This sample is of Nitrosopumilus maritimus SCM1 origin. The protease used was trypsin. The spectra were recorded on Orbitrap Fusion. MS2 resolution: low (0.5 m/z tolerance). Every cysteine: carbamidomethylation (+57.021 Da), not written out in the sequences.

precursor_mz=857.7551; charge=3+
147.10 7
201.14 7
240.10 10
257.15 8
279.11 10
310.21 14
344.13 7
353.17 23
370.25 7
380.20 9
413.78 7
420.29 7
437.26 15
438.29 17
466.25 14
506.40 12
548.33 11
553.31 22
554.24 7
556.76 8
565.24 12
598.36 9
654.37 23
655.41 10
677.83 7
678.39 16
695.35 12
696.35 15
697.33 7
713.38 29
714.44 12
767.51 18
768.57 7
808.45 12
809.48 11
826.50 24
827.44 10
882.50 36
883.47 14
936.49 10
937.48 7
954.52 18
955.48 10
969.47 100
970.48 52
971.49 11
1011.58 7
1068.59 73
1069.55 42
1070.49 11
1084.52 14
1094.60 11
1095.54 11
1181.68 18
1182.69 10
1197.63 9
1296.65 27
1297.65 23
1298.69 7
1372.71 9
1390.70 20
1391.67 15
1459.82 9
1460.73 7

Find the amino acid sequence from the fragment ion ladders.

Converting the precursor at m/z 857.7551 (3+) to neutral mass gives 2570.243 Da.

Start at 19.018 (water plus a proton) and follow the y series from the C-terminus:
y1 147.10: +128.08 = K/Q
y2 310.21: +163.11 = Y
y3 438.29: +128.08 = K/Q
y4 553.31: +115.02 = D
y5 654.37: +101.06 = T
y6 767.51: +113.14 = L/I
y7 882.50: +114.99 = D
y8 969.47: +86.97 = S
y9 1068.59: +99.12 = V
y10 1181.68: +113.09 = L/I
y11 1296.65: +114.97 = D
y12 1459.82: +163.17 = Y
Going from the last y ion to the whole peptide (MH+): 1111.43 = residues left unassigned

Reading from the N-terminal end, the b series starts at a proton (1.007):
b2 257.15: +256.14 = a gap consistent with K/Q + K/Q
b3 370.25: +113.10 = L/I
b5 598.36: +228.11 = maybe D + L/I, or E + V, or M + P, or N + N; order not shown
b6 713.38: +115.02 = D
b7 826.50: +113.12 = L/I
b8 954.52: +128.02 = K/Q
b9 1011.58: +57.06 = G
b? 1390.70: +379.12 = residues left unassigned

Joining the ladders at b 1011.58 and y 1459.82: 100.86 = T

Result: (256.14 Da)L(228.11 Da)DL(K/Q)GTYDLVSDLTD(K/Q)Y(K/Q), incomplete where a mass is shown. L stands for leucine or isoleucine, which have the same mass.

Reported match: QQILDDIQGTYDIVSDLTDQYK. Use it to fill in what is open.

The gap of 256.14 is QQ, calculated 256.117.
The gap of 228.11 is LD, calculated 228.111.
Total: 2570.239 Da calculated, 2570.243 Da from the precursor.

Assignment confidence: confident, 99%
Peak identities:
* 147.10 = y1
* 240.10 = b2-NH3
* 257.15 = b2
* 310.21 = y2
* 353.17 = b3-NH3
* 370.25 = b3
* 413.78 = b7^2
* 420.29 = y3-H2O
* 438.29 = y3
* 466.25 = b4-NH3
* 506.40 = b9^2
* 553.31 = y4
* 554.24 = y4+i
* 598.36 = b5
* 654.37 = y5
* 655.41 = y5+i
* 695.35 = b6-H2O
* 713.38 = b6
* 714.44 = b6+i
* 767.51 = y6
* 768.57 = y6+i
* 808.45 = b7-H2O
* 826.50 = b7
* 827.44 = b7+i
* 882.50 = y7
* 883.47 = y7+i
* 936.49 = b8-H2O
* 954.52 = b8
* 955.48 = b8+i
* 969.47 = y8
* 970.48 = y8+i
* 1011.58 = b9
* 1068.59 = y9
* 1069.55 = y9+i
* 1094.60 = b10-H2O
* 1181.68 = y10
* 1182.69 = y10+i
* 1296.65 = y11
* 1297.65 = y11+i
* 1372.71 = b12-H2O
* 1390.70 = b12
* 1391.67 = b12+i
* 1459.82 = y12
* 1460.73 = y12+i